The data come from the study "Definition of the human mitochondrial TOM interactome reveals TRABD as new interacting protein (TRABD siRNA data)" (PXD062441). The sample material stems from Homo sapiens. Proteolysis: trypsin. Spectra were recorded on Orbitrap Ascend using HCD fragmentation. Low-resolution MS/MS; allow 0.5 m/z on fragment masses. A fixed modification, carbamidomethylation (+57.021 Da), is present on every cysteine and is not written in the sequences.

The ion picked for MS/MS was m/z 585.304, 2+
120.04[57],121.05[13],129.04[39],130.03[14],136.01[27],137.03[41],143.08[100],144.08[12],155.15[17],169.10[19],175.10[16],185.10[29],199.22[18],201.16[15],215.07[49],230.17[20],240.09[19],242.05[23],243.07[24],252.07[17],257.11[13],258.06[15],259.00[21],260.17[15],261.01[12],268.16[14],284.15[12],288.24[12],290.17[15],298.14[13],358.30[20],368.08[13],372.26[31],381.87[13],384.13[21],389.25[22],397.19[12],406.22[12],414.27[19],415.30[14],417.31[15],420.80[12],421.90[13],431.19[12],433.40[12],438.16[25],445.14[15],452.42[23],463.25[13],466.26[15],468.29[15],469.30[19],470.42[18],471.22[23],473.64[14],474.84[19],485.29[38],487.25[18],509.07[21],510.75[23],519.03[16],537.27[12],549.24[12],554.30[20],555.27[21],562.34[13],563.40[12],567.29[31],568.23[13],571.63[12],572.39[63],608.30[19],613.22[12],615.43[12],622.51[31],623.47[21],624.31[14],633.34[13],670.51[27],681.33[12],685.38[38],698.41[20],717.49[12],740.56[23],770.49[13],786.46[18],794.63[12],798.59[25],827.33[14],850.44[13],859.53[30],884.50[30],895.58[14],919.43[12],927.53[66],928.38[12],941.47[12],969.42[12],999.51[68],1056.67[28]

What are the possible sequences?
IEELLSGENR[Label:13C(6)15N(4)]
Confidence: very strong, 99%

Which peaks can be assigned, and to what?
927.53: y8, 572.39: y5, 215.07: a2, 685.38: y6, 485.29: y4 or b4, 372.26: b3, 185.10: y1, 1056.67: y9, 798.59: y7, 555.27: y5-NH3, 554.30: y5-H2O, 468.29: y4-NH3 or b4-NH3, 928.38: y8 13C

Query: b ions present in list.
b3.

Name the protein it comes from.
Probable ATP-dependent RNA helicase DDX56 (DDX56, Q9NY93), residues 400 to 409.

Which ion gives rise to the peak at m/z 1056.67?
m/z 1056.67 represents y9, namely the last 9 residues (EELLSGENR), charge 1+.